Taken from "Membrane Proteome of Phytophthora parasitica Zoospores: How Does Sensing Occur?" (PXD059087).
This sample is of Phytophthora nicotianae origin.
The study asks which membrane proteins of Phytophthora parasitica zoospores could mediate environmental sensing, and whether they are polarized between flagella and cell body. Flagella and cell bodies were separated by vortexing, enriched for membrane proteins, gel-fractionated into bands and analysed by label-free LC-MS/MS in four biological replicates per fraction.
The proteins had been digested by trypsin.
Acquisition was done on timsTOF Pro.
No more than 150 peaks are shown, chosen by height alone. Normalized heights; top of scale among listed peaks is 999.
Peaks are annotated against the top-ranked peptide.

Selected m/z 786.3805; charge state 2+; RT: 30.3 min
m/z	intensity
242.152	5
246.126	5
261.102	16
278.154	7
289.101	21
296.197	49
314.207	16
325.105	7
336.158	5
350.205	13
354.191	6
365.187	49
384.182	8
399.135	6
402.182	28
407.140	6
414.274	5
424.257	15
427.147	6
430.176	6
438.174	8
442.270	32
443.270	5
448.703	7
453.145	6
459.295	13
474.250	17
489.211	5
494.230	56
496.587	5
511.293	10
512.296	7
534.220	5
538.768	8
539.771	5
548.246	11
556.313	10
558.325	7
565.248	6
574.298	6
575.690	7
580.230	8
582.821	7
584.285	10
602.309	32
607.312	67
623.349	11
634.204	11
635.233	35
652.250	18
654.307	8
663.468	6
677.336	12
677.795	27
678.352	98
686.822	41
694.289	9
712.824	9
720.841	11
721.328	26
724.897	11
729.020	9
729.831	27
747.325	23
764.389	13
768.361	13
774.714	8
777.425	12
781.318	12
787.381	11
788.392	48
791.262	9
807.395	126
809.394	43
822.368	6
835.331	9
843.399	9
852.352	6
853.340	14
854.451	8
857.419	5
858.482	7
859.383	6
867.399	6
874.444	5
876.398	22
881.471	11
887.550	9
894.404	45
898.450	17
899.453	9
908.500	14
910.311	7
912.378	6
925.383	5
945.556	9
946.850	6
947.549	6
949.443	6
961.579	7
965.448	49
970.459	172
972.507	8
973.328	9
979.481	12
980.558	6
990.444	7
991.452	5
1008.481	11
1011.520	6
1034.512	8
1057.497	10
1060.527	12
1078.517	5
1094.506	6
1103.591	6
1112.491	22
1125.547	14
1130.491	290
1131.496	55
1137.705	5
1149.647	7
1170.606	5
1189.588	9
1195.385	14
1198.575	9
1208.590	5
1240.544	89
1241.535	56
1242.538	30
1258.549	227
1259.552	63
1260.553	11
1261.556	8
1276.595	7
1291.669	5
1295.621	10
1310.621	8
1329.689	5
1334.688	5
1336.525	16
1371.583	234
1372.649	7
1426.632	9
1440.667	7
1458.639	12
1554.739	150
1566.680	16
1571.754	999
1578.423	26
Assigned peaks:
ion	m/z
int LQ	242.152
y2	278.154
b3-H2O	296.197
b3	314.207
y3	365.187
int LQC(cam)	402.182
a4	414.274
b4-H2O	424.257
b4	442.270
b4 iso1	443.270
int C(cam)YE	453.145
int SLQC(cam)	489.211
y4	494.230
int LQC(cam)Y	565.248
b5-H2O	584.285
y5	607.312
y6	678.352
y12-NH3^2	721.328
y12^2	729.831
y7	807.395
b7-H2O	876.398
b7	894.404
b8	965.448
y8	970.459
b9-H2O	1060.527
b9	1078.517
y9-H2O	1112.491
y9	1130.491
y9 iso1	1131.496
y10-H2O	1240.544
y10	1258.549
y10 iso1	1259.552
y10 iso2	1260.553
y10 iso3	1261.556
b11-H2O	1276.595
y12-H2O	1440.667
precursor	1571.754
Likeliest peptide: LSLQC(cam)YEAIESMK (99%)
Formula: C67H110N16O23S2 | Explained intensity: 63% | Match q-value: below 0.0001 | Order not shown by the fragments: S2-L3, M12-K13